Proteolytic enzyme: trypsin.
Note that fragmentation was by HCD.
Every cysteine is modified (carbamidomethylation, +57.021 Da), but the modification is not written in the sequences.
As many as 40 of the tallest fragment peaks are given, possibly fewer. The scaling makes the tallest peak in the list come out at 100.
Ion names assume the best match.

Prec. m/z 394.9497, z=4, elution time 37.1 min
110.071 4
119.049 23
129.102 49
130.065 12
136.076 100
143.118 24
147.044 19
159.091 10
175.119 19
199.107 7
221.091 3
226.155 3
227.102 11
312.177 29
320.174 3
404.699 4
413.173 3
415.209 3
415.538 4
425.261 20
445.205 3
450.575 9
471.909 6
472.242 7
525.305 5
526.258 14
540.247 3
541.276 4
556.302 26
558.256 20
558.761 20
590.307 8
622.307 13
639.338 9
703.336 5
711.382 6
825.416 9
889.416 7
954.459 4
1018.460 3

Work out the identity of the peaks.
136.076 -> immonium Y | 312.177 -> y(2) | 556.302 -> y(4) | 558.761 -> y(8)(2+) isotope | 558.256 -> y(8)(2+) | 425.261 -> y(3) | 175.119 -> y(1) | 526.258 -> y(8)-64(2+) | 622.307 -> y(9)(2+) | 227.102 -> internal-PE | 159.091 -> immonium W | 639.338 -> y(5)-64 | 825.416 -> y(6)-64 | 590.307 -> y(9)-64(2+) | 889.416 -> y(6) | 199.107 -> internal-PE-28 | 472.242 -> y(11)(3+) isotope | 471.909 -> y(11)(3+) | 703.336 -> y(5) | 954.459 -> y(7)-64 | 541.276 -> internal-KPEW | 110.071 -> immonium H | 226.155 -> internal-KP | 415.209 -> y(9)(3+) | 1018.460 -> y(7) | 221.091 -> b(2)

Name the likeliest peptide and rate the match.
YGIKPEWM[Oxidation]MIHR (prob. 95%)

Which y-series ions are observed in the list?
y1, y2, y3, y4, y5, y6, y7, y8, y9 and y11.